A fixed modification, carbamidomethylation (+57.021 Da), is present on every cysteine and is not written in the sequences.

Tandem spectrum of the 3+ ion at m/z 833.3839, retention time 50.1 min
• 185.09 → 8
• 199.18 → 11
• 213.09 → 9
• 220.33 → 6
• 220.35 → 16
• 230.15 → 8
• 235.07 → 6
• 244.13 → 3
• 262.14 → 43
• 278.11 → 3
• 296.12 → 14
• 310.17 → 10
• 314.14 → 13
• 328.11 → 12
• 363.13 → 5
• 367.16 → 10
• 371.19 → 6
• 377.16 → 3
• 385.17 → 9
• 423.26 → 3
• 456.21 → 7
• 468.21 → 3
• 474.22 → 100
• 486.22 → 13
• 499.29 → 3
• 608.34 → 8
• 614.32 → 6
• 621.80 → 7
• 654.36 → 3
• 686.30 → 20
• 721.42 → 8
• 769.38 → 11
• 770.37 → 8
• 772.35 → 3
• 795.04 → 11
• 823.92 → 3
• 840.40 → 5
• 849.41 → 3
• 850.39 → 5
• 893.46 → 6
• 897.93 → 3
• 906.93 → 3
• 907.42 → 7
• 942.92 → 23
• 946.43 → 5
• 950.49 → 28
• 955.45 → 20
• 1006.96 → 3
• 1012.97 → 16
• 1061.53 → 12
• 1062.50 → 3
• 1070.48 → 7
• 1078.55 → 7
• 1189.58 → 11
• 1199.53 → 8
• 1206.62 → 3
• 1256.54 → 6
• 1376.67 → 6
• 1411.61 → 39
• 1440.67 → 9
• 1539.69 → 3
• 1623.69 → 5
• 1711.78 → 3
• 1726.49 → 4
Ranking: {"DPTATKPEDWDDRATIPDPDDK": "almost certain"}
PTMs: none
Chemical formula: C106H160N28O42
Precursor mass error: +2.2 ppm
Protein match: Calreticulin (Calr, P29413)
Residues: 210-231
Protein's organism: Drosophila melanogaster
Neutral mass: 2497.130 Da
Interpreted peaks: 474.22 (y4) | 262.14 (y2) | 942.92 (y16++) | 955.45 (b9) | 686.30 (y6) | 1012.97 (b18++) | 296.12 (b3-H2O) | 314.14 (b3) | 486.22 (b5) | 328.11 (internal DPD) | 795.04 (y21+++) | 367.16 (b4-H2O) | 213.09 (b2) | 385.17 (b4) | 230.15 (internal TK) | 185.09 (a2) | 456.21 (y4-H2O) | 621.80 (y11++) | 907.42 (b16++ iso1) | 614.32 (b6) | 1256.54 (b11) | 371.19 (internal PTAT) | 840.40 (b8) | 946.43 (b17-H2O++) | 850.39 (b15++) | 377.16 (y3) | 468.21 (b5-H2O) | 906.93 (b16++) | 772.35 (y13++) | 499.29 (internal PTATK) | 897.93 (b16-H2O++) | 1006.96 (y17++) | 244.13 (y2-H2O)
Probably mixed in: IISM(+15.99)QQGGDLGQIYK/2 at m/z 833.93, with 310.17 (y2) | 423.26 (y3) | 608.34 (y5) | 721.42 (y6) | 950.49 (y9) | 1078.55 (y10) | 1440.67 (y13)

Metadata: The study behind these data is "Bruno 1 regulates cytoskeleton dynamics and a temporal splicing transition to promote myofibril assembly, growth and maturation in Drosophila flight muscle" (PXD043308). Species: Drosophila melanogaster. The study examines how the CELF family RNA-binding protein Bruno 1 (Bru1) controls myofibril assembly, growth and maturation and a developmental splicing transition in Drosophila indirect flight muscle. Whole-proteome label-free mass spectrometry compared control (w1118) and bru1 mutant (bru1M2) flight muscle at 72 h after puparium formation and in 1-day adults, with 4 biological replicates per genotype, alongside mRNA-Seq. The sample: material: flight muscle. Peptides were generated by digestion with trypsin. Tandem mass spectra were obtained on Q Exactive HF by means of HCD fragmentation.